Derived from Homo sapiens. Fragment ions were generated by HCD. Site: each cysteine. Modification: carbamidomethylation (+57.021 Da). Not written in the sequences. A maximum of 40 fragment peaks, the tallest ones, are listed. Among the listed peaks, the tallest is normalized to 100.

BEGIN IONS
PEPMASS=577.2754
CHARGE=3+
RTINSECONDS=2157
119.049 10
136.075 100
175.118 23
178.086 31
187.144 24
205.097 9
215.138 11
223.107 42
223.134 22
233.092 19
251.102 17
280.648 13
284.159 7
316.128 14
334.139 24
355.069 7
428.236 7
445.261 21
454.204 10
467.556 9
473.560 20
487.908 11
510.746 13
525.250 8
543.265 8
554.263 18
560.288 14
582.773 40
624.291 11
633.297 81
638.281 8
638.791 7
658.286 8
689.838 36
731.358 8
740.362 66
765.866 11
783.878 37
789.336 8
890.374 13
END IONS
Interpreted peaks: imm(Y) = 136.075, y1 = 175.118, int(TL-CO) = 187.144, int(TL) = 215.138, a2 = 223.107, y3²⁺ = 223.134, b2-H2O = 233.092, b2 = 251.102, y4²⁺ = 280.648, b3-H2O = 334.139, y3-NH3 = 428.236, y3 = 445.261, y7²⁺ = 454.204, y8²⁺ = 510.746, y4-NH3 = 543.265, y9²⁺ = 554.263, y4 = 560.288, y10²⁺ = 582.773, y11-H2O²⁺ = 624.291, y11²⁺ = 633.297, y5-NH3 = 658.286, y12²⁺ = 689.838, y13-H2O²⁺ = 731.358, y13²⁺ = 740.362, y14²⁺ = 783.878, y6-NH3 = 789.336, y7-NH3 = 890.374
Match: YSTLTGSLTMDDNRR
Probability: 99%
Modified residues: none; Monoisotopic mass: 1728.8101 Da; Error: -3.3 ppm; Matched intensity: 82%; Measured neutral mass: 1728.804 Da; Residues the ladder does not order: T9-D11, N13-R14